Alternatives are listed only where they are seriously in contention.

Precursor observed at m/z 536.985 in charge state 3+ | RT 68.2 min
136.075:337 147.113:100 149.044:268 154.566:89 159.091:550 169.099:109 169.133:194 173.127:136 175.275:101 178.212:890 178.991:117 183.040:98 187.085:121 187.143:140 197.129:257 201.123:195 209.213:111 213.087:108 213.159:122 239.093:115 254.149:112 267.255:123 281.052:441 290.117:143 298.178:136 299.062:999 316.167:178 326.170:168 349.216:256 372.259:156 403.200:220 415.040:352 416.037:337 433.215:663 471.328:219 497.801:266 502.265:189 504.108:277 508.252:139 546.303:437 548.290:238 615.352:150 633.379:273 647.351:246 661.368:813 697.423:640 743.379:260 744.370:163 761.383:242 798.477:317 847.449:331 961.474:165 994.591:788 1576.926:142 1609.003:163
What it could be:
1. LSAMLVPVTPEVKPK, 0.99
Chemical formula: C74H129N17O20S | Matched intensity: 28% | Bond coverage: 8 of 14 | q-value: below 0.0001 | Source protein: High mobility group nucleosome-binding domain-containing protein 5 (HMGN5, P82970) | Residues: 23-37
Annotation: 147.113 [y1]; 173.127 [a2]; 201.123 [b2]; 254.149 [b3-H2O]; 290.117 [internal-SAM]; 298.178 [internal-PVT]; 316.167 [internal-AML]; 326.170 [internal-PEV]; 349.216 [y6++]; 372.259 [y3]; 403.200 [b4]; 471.328 [y4]; 497.801 [y9++]; 615.352 [b6]; 697.423 [y6]; 798.477 [y7]; 994.591 [y9]

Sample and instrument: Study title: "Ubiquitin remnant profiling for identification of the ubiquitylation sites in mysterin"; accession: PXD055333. Organism of origin: Homo sapiens. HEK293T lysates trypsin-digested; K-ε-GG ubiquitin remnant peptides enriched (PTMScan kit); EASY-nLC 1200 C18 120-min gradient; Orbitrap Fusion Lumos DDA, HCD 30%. The proteins underwent trypsin digestion. Instrument used: Orbitrap Fusion Lumos. Fragmentation used: HCD.